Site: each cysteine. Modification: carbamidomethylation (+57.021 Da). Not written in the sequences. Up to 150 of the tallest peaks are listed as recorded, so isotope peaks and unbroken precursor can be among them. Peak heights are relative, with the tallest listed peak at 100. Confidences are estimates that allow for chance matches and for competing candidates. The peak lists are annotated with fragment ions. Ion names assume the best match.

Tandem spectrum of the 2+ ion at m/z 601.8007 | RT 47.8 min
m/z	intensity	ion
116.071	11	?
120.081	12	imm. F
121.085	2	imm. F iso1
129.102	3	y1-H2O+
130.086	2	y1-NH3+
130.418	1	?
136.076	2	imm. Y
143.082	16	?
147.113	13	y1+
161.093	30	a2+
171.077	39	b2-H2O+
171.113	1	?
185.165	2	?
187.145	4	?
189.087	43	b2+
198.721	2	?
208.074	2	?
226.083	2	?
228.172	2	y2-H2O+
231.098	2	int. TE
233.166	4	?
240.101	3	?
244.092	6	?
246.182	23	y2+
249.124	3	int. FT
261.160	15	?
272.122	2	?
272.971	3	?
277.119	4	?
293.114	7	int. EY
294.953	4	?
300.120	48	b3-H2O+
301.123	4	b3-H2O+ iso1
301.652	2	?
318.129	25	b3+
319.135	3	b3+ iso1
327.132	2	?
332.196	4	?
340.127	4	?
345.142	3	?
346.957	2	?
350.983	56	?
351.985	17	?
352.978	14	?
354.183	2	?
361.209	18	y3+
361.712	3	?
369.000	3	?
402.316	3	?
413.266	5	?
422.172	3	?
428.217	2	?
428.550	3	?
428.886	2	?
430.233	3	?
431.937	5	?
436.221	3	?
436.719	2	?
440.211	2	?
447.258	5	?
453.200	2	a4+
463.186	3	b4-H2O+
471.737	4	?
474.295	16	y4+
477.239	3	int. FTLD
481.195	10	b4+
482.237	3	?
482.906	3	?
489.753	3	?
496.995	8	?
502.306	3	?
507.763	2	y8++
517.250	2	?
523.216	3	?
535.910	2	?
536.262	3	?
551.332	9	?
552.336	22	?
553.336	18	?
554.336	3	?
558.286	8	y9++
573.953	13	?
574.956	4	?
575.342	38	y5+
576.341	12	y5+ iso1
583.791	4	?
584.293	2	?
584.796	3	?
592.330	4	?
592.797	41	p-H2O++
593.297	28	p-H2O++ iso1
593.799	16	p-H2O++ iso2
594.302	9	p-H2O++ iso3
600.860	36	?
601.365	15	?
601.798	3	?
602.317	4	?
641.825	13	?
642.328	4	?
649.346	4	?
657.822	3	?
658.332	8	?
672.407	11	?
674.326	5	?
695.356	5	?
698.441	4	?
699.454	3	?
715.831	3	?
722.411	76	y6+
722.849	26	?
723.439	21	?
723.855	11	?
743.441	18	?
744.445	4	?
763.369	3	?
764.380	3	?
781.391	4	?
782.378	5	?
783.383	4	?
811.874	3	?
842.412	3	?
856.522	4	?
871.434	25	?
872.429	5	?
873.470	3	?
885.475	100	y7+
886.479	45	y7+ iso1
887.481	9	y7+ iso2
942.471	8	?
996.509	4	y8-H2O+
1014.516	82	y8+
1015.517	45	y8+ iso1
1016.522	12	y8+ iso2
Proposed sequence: STEYFTLDVK
Confidence: 99%
Formula: C55H83N11O19
Monoisotopic mass: 1201.5867 Da
Explained intensity: 58%
Backbone bonds with an ion: 9 of 9
Organism: Homo sapiens
Observed mass: 1201.587 Da
Residues the ladder does not order: none

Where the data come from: Organism(s): Homo sapiens. Fragmentation: HCD.